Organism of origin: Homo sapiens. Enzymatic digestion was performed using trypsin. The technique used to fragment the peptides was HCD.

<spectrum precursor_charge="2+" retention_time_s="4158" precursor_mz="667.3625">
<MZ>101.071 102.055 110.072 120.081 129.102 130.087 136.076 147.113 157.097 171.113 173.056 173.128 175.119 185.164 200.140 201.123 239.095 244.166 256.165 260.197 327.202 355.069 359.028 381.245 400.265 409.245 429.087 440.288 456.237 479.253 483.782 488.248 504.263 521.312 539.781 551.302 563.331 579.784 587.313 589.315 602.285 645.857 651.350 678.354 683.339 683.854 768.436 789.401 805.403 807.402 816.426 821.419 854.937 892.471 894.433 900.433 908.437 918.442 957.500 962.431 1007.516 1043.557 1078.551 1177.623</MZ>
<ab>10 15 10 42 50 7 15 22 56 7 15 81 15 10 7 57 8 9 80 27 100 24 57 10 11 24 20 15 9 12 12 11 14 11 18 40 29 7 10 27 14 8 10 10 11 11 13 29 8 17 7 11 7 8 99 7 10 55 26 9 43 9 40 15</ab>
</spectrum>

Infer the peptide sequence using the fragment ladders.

Precursor neutral mass is 1332.710 Da (m/z 667.3625, charge state 2+).

Stepping through the y ions from the C-terminus, beginning from water plus a proton (19.018):
y1 147.113: +128.095 = K
y3 400.265: +253.152 = tentatively P + R, order unknown
y4 563.331: +163.066 = Y
y5 678.354: +115.023 = D
y6 807.402: +129.048 = E
y7 894.433: +87.031 = S
y8 1007.516: +113.083 = L/I
y9 1078.551: +71.035 = A
y10 1177.623: +99.072 = V
From the last y ion to the whole peptide (MH+): 156.09 = tentatively R, or G + V, order unknown

b ladder as read from the N-terminus, with a proton (1.007) as the base:
b 157.097: +156.090 = tentatively R, or G + V, order unknown
b 256.165: +99.068 = V
b 327.202: +71.037 = A
b 440.288: +113.086 = L/I

What the steps support is [156.090 Da]VALSEDY[253.152 Da]K; they leave the rest open. Mass does not tell L from I, so L stands for either.

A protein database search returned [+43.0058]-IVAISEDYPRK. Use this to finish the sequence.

156.090 = [+43.0058]-I (calculated 156.090)
253.152 = PR (calculated 253.154)
The peptide's calculated mass is 1332.704 Da.

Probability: 99%
Peak labels: 147.113 y1 +K, 400.265 y3 +PR, 563.331 y4 +Y, 678.354 y5 +D, 807.402 y6 +E, 894.433 y7 +S, 1007.516 y8 +I, 504.263 y8^2+, 1078.551 y9 +A, 539.781 y9^2+, 1177.623 y10 +V, 589.315 y10^2+, 157.097 b1 +[+43.0058]-I, 256.165 b2 +V, 327.202 b3 +A, 440.288 b4 +I, 130.087 y1-17, 129.102 a1, 171.113 VA internal, 173.128 IS-28 internal, 201.123 IS internal, 102.055 immonium E, 136.076 immonium Y